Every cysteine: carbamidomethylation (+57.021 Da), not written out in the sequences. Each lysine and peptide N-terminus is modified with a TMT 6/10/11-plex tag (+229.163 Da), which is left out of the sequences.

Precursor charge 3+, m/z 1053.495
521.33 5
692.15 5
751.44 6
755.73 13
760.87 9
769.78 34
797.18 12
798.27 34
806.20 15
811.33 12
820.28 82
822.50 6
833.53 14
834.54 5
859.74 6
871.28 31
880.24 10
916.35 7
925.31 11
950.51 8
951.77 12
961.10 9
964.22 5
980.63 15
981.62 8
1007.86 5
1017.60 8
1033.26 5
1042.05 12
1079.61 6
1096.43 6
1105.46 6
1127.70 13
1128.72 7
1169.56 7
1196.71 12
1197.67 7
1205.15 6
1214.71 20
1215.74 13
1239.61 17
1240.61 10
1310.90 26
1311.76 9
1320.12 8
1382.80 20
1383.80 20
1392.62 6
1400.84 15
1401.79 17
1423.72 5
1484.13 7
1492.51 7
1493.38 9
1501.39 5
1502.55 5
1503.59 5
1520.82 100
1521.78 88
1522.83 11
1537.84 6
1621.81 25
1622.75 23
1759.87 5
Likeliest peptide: QTCTLFFSWHTPLACEQATECSVR
Certainty: 0.99
Monoisotopic mass: 3157.4623 Da | Bonds covered: 15 of 23 | Protein: Cation-independent mannose-6-phosphate receptor (IGF2R, P11717) | Taxon: Homo sapiens | Neutral mass: 3157.463 Da | Residues whose order the peaks leave open: Q1-L5, T19-E20, C21-R24
Peak labels: 521.33 y4; 751.44 y6; 760.87 y13++; 769.78 b10++; 820.28 b11++; 822.50 y7; 833.53 b5; 834.54 b5 isotope; 871.28 y15-H2O++; 880.24 y15++; 925.31 b13++; 950.51 y8; 951.77 b14-H2O++; 964.22 y16-H2O++; 980.63 b6; 981.62 b6 isotope; 1079.61 y9; 1127.70 b7; 1128.72 b7 isotope; 1196.71 b8-H2O; 1214.71 b8; 1215.74 b8 isotope; 1239.61 y10; 1240.61 y10 isotope; 1310.90 b20-H2O++; 1382.80 b9-H2O; 1400.84 b9; 1423.72 y12; 1520.82 y13; 1521.78 y13 isotope; 1537.84 b10; 1621.81 y14; 1622.75 y14 isotope

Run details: Sample: Homo sapiens. Sample conditions: run type: fraction series; strain: Jurkat; material: cells; health: T-cell acute lymphoblastic leukemia cell line; time: 4 hours; tmt channels: vehicle (DMSO) x3, ALV1 1 µM, ALV2 1 µM; fraction: 16. Enzyme used for proteolysis: trypsin. The measurements used Orbitrap Fusion Lumos as the mass spectrometer and CID for fragmentation. Fragment m/z values are accurate only to about 0.5.